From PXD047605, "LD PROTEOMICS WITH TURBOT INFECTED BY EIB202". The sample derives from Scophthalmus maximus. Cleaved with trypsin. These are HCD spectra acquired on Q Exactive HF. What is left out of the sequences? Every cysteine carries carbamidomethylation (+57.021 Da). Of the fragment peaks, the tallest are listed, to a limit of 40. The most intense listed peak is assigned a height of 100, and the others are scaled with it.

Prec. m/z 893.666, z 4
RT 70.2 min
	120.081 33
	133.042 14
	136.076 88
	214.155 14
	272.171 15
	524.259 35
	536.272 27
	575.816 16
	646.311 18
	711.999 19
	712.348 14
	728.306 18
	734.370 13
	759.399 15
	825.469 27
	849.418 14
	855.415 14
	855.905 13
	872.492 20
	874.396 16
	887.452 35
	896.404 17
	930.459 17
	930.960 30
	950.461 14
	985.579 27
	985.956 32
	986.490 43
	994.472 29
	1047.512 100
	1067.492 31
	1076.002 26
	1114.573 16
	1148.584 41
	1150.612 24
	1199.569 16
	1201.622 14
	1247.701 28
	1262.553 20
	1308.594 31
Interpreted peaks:
  272.171 y2
  849.418 y7
  950.461 y8
  1047.512 y9
  524.259 y9++
  1308.594 y11
  994.472 b16++
  1076.002 b17++
  985.956 b16-NH3++
  1067.492 b17-NH3++
  214.155 a2
  120.081 imm(F)
  133.042 imm(C(cam))
  136.076 imm(Y)
Top candidate: QLYSTEDHIHFLQNFNYLCTPTDDSFLPR, probability 0.90
Elemental formula: C161H231N41O50S
Matched intensity: 46%
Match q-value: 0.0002
Measured neutral mass: 3570.635 Da
Order not fixed by the main ion series: Q1-N16, C19-T20, D23-L27, P28-R29